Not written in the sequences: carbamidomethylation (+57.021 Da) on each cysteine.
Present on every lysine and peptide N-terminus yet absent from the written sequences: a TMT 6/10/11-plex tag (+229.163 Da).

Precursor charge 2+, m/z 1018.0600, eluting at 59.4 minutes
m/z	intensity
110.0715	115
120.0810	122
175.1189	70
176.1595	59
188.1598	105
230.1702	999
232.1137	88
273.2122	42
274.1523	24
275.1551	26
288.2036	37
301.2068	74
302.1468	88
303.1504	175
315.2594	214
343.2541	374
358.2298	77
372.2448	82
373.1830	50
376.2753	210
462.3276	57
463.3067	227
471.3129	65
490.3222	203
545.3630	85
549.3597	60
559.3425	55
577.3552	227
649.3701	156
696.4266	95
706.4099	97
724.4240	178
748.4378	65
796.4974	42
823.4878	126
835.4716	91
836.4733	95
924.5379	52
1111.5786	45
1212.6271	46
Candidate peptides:
1. LFSFVTFESVGESK 0.99
Calculated monoisotopic mass: 2034.1079 Da; Error: -1.2 ppm; Cleavages seen: 11 of 13; Organism: Mus musculus; Neutral mass: 2034.105 Da
Peak identities:
110.0715	115	unknown
120.0810	122	immonium F
175.1189	70	unknown
176.1595	59	unknown
188.1598	105	unknown
230.1702	999	whole tag
232.1137	88	unknown
273.2122	42	unknown
274.1523	24	unknown
275.1551	26	unknown
288.2036	37	unknown
301.2068	74	unknown
302.1468	88	unknown
303.1504	175	unknown
315.2594	214	a1
343.2541	374	b1
358.2298	77	unknown
372.2448	82	unknown
373.1830	50	unknown
376.2753	210	y1
462.3276	57	a2
463.3067	227	y2
471.3129	65	unknown
490.3222	203	b2
545.3630	85	unknown
549.3597	60	a3
559.3425	55	b3-H2O
577.3552	227	b3
649.3701	156	y4
696.4266	95	a4
706.4099	97	b4-H2O
724.4240	178	b4
748.4378	65	y5
796.4974	42	unknown
823.4878	126	b5
835.4716	91	y6
836.4733	95	y6 isotope
924.5379	52	b6
1111.5786	45	y8
1212.6271	46	y9

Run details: This one is from Mus musculus. Experimental condition: strain: C57BL/6 background; material: tibialis anterior muscle; health: mixed: healthy and Duchenne muscular dystrophy models; multiplexed genotypes: wild type, mdx, mdx52 (3 mice each); fraction: IEF fraction 56. The protease here was trypsin. Instrument: Q Exactive; fragmentation: HCD.